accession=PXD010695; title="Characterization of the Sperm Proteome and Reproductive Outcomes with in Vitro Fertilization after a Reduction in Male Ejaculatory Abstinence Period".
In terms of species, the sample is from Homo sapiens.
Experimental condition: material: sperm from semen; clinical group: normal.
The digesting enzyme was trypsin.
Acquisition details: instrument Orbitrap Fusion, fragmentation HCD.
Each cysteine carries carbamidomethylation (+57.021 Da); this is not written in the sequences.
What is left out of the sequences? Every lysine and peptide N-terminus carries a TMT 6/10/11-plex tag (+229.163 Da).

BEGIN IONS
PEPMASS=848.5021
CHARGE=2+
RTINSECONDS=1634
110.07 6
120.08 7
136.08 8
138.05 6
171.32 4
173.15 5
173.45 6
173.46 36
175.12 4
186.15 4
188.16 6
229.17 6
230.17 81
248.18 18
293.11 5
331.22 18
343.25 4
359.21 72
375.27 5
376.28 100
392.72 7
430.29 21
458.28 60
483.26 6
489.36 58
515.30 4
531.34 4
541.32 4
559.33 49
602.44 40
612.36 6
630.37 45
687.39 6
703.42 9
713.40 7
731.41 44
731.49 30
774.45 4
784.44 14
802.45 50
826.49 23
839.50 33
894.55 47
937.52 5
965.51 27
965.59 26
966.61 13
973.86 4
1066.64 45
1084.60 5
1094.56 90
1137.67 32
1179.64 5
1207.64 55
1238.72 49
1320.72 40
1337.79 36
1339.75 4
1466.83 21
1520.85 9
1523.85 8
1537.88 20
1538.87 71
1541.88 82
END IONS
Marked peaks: 376.28 (y1), 489.36 (y2), 602.44 (y3), 731.49 (y4), 894.55 (y5), 965.59 (y6), 1066.64 (y7), 1137.67 (y8), 1238.72 (y9), 1337.79 (y10), 359.21 (b1), 458.28 (b2), 559.33 (b3), 630.37 (b4), 731.41 (b5), 802.45 (b6), 965.51 (b7), 1094.56 (b8), 1207.64 (b9), 1320.72 (b10), 541.32 (b3-H2O), 612.36 (b4-H2O), 713.40 (b5-H2O), 784.44 (b6-H2O), 331.22 (a1), 430.29 (a2), 531.34 (a3), 703.42 (a5), 774.45 (a6), 937.52 (a7), 839.50 (precursor-H2O^2), 293.11 (int. YE), 136.08 (Imm-Y), 230.17 (cleaved tag)
Putative IDs:
* EVTATAYEIIK - confident
Mods: only the fixed ones
Precursor mass error: +2.1 ppm
Explained intensity: 75%
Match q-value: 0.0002
From protein: L-lactate dehydrogenase A-like 6B (LDHAL6B, Q9BYZ2)
Location: 282-292
Taxon: Homo sapiens
Observed mass: 1694.990 Da